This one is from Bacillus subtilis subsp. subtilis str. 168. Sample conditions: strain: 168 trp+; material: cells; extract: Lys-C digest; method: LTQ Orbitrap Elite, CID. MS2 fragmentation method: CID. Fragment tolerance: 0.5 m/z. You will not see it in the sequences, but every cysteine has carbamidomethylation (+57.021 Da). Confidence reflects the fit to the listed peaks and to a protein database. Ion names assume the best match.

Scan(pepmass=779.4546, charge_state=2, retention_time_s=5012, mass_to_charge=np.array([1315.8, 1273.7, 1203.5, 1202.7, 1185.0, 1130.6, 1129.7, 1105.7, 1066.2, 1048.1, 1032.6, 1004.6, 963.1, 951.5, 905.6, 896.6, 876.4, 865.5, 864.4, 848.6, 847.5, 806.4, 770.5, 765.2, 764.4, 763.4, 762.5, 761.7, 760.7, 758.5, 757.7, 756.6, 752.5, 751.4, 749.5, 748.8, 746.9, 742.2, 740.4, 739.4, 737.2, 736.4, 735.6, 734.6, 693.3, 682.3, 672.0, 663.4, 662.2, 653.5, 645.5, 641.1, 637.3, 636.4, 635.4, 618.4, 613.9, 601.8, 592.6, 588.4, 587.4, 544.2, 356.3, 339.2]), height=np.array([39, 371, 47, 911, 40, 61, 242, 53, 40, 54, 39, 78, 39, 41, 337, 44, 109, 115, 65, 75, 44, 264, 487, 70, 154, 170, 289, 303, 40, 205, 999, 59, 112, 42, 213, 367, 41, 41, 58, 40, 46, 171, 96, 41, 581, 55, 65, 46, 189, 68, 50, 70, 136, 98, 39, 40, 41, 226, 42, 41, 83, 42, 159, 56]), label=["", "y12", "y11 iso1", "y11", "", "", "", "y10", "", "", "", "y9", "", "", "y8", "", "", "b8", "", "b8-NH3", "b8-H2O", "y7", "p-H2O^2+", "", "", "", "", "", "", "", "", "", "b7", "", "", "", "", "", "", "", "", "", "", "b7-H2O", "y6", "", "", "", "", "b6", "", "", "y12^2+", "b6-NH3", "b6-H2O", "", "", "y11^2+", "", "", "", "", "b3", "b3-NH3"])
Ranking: {"K[Carbamyl]IAPTVVIPYNTAK": 0.55, "[Carbamyl]-KIAPTVVIPYNTAK": 0.30, "something else": 0.15}
The doubt is over which residue is modified.
Source protein: Iron(3+)-hydroxamate-binding protein YxeB (yxeB, P54941)
Precursor neutral mass: 1556.895 Da